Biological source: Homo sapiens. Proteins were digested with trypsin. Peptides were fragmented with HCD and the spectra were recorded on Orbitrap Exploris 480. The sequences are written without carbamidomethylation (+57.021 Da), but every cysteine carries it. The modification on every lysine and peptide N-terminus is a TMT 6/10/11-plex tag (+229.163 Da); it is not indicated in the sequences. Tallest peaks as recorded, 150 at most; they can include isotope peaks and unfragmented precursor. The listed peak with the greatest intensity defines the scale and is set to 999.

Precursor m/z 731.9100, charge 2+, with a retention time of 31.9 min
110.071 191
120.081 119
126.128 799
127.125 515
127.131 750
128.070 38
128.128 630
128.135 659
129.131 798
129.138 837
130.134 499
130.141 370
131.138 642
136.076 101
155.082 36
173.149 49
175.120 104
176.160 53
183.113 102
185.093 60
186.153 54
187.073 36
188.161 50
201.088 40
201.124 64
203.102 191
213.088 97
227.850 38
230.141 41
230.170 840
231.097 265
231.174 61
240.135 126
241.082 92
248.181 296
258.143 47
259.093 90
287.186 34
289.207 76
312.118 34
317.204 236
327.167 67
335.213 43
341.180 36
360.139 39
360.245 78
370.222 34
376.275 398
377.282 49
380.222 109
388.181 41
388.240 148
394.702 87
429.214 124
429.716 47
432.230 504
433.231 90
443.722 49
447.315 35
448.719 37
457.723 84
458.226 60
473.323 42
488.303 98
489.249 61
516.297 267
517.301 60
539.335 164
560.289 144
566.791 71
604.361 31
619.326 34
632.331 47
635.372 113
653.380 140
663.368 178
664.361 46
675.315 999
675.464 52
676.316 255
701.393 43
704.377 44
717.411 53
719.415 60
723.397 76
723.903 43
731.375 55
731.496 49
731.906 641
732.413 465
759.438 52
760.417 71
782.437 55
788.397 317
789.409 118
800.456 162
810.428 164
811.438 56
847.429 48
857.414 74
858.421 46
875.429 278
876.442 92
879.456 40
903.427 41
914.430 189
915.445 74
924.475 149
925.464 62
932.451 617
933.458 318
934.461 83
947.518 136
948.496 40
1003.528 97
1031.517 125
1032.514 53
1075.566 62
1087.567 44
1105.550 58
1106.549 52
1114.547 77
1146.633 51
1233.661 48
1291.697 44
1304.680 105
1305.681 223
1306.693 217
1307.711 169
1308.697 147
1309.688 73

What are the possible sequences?
SAQFFNYK
Confidence in the match: 0.99

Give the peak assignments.
120.081,immonium F
126.128,tag reporter
127.125,tag reporter
127.131,tag reporter
128.128,tag reporter
128.135,tag reporter
129.131,tag reporter
129.138,tag reporter
130.134,tag reporter
130.141,tag reporter
131.138,tag reporter
136.076,immonium Y
230.170,cleaved tag
231.174,cleaved tag 13C
289.207,a1
317.204,b1
360.245,a2
370.222,b2-H2O
376.275,y1
377.282,y1 13C
388.240,b2
488.303,a3
516.297,b3
517.301,b3 13C
539.335,y2
635.372,y3-H2O
653.380,y3
663.368,b4
723.397,precursor-NH3 2+
723.903,precursor-NH3 2+ 13C
731.906,precursor 2+
732.413,precursor 2+ 13C
782.437,y4-H2O
800.456,y4
810.428,b5
811.438,b5 13C
924.475,b6
947.518,y5
1075.566,y6
1146.633,y7